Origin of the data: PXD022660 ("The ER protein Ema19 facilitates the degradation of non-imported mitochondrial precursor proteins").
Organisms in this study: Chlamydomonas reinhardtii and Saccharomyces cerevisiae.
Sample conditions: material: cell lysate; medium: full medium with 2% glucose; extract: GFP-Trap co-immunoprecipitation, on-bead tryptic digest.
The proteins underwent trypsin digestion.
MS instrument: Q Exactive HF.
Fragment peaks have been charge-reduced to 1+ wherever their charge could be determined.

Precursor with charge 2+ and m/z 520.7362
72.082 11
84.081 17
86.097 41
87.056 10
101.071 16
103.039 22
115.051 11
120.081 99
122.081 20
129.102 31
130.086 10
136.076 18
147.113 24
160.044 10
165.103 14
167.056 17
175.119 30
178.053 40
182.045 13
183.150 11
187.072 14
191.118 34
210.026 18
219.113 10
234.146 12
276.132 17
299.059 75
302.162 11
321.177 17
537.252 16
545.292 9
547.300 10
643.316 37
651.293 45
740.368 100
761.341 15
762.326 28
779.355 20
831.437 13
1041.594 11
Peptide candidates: {"[Carbamyl]-AFQNSESSK": "85%"}
Modifications: carbamylation on the N-terminus
Chemical formula: C42H65N13O18
Calculated monoisotopic mass: 1039.4571 Da
Intensity explained: 38%
Backbone bonds with an ion: 7 of 8
Protein's organism: Saccharomyces cerevisiae
Assignments: 120.081 [imm. F], 651.293 [y6], 129.102 [y1-H2O], 762.326 [y7-NH3], 147.113 [y1], 779.355 [y7], 84.081 [imm. K-NH3], 321.177 [y3], 101.071 [imm. Q], 537.252 [y5], 761.341 [y7-H2O], 234.146 [y2], 115.051 [b1], 130.086 [y1-NH3], 87.056 [a1]